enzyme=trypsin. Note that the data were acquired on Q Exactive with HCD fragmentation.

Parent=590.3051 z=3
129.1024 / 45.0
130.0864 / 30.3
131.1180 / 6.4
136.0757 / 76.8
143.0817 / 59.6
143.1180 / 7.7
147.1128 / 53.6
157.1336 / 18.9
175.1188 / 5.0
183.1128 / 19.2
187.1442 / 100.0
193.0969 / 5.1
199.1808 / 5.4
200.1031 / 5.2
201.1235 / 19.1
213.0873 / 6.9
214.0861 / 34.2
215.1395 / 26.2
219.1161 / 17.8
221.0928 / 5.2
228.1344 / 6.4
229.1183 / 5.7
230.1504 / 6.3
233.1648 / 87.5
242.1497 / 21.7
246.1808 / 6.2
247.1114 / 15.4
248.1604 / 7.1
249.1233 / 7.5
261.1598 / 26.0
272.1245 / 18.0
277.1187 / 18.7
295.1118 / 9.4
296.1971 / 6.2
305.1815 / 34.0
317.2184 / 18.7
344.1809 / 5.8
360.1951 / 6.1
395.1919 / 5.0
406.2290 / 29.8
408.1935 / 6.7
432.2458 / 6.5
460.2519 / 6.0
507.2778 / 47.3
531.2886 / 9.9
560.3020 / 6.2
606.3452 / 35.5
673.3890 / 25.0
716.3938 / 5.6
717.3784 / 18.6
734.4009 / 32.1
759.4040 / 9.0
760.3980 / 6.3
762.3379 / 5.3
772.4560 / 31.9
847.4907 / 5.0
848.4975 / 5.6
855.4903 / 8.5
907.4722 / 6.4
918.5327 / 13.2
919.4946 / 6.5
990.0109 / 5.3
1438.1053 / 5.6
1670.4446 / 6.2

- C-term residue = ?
  K (lysine).

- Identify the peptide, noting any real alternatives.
  TLETDGYAAIQVTTGTK - near certain

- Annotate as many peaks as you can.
  147.11,y(1)
248.16,y(2)
305.18,y(3)
406.23,y(4)
507.28,y(5)
606.35,y(6)
734.40,y(7)
847.49,y(8)
918.53,y(9)
215.14,b(2)
344.18,b(3)
129.10,y(1)-H2O
130.09,y(1)-NH3
230.15,y(2)-H2O
716.39,y(7)-H2O
717.38,y(7)-NH3
762.34,b(7)-H2O
187.14,a(2)
143.08,internal AA
183.11,internal VT-H2O
193.10,internal GY-CO
201.12,internal VT
221.09,internal GY
228.13,internal QV
242.15,internal IQ
136.08,imm Y

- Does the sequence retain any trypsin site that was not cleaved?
  None present.

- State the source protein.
  Large ribosomal subunit protein uL3 (rplC, A0A191W6K5), residues 39 to 55.